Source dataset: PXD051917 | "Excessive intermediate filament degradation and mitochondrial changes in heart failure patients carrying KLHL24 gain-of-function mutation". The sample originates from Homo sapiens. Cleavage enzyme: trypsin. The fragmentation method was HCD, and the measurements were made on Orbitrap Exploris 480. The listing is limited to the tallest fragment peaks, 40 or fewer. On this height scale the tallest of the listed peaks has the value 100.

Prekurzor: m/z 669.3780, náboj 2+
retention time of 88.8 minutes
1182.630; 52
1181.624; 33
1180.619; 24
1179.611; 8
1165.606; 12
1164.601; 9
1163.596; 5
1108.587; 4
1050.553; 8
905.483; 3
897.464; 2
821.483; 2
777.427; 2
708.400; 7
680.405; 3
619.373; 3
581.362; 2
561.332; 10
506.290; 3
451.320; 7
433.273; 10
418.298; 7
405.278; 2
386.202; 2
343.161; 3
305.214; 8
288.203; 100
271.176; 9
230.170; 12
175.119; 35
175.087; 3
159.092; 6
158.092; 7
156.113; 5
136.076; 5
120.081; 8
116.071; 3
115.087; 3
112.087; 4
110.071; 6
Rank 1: (tmtpro)-QQFLNDLR [0.99]
Modified residues: a TMTpro tag on the N-terminus
Precursor mass error: -0.7 ppm
Share of listed intensity explained: 51%
Bond coverage: 6 of 7
Protein match: Protein transport protein Sec24D (SEC24D, O94855)
Position in protein: 671-678
Order taken from the database: N5-D6
Matched peaks: y_2 at 288.20 | y_1 at 175.12 | b_2 at 561.33 | b_1 at 433.27 | y_2-NH3 at 271.18 | cleaved tag at 305.21 | Imm-F at 120.08 | b_6 at 1050.55 | y_1-NH3 at 158.09 | b_3 at 708.40 | Imm-R-NH3 at 112.09 | a_3 at 680.41 | LND internal at 343.16 | y_7 at 905.48 | y_6 at 777.43 | b_4 at 821.48 | y_3-NH3 at 386.20 | a_1 at 405.28